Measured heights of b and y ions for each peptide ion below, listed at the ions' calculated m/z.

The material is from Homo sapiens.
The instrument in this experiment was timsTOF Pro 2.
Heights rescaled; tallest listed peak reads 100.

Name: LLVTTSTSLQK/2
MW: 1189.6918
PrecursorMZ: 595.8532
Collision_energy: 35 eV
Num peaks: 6
475.287 100 y4
576.335 26 y5
663.367 81 y6
764.415 19 y7
865.463 37 y8
964.531 18 y9

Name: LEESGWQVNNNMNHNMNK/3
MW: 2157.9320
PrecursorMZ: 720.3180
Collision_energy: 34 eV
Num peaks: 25
243.134 99 b2
372.177 34 b3
392.196 21 y3
459.209 46 b4
506.239 42 y4
516.230 23 b5
558.737 49 y9 2+
615.759 88 y10 2+
643.298 36 y5
665.293 70 y11 2+
702.309 25 b6
729.322 100 y12 2+
757.341 36 y6
822.362 75 y13 2+
830.368 37 b7
850.873 50 y14 2+
894.389 44 y15 2+
949.899 37 b16 2+
958.910 34 y16 2+
1002.424 16 y8
1023.431 27 y17 2+
1116.467 16 y9
1230.510 54 y10
1329.579 42 y11
1457.637 12 y12

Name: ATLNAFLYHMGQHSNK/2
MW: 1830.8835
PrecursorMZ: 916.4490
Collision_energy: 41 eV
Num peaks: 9
348.188 71 y3
471.256 17 b5
485.247 100 y4
613.305 33 y5
618.325 34 b6
670.327 49 y6
801.367 19 y7
1031.531 34 b9
1214.573 33 y10

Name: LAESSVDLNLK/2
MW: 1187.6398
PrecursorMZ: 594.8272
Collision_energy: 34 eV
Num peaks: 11
314.171 26 b3
487.324 23 y4
587.304 50 b6
602.351 100 y5
701.419 19 y6
702.330 36 b7
788.451 49 y7
875.483 68 y8
1004.526 71 y9
1042.542 59 b10
1075.563 25 y10

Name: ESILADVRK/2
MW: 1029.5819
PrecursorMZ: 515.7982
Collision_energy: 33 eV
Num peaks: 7
217.082 30 b2
303.214 49 y2
514.287 10 b5
588.346 68 y5
701.430 100 y6
814.515 40 y7
901.547 19 y8

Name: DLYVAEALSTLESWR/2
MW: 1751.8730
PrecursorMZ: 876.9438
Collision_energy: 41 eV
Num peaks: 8
361.198 62 y2
491.250 92 b4
562.287 100 b5
691.330 40 b6
762.367 92 b7
878.437 42 y7
1062.558 22 y9
1191.600 37 y10

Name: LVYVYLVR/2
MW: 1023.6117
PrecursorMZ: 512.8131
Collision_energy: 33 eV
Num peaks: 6
376.223 24 b3
387.271 83 y3
550.335 87 y4
649.403 100 y5
812.466 33 y6
911.535 39 y7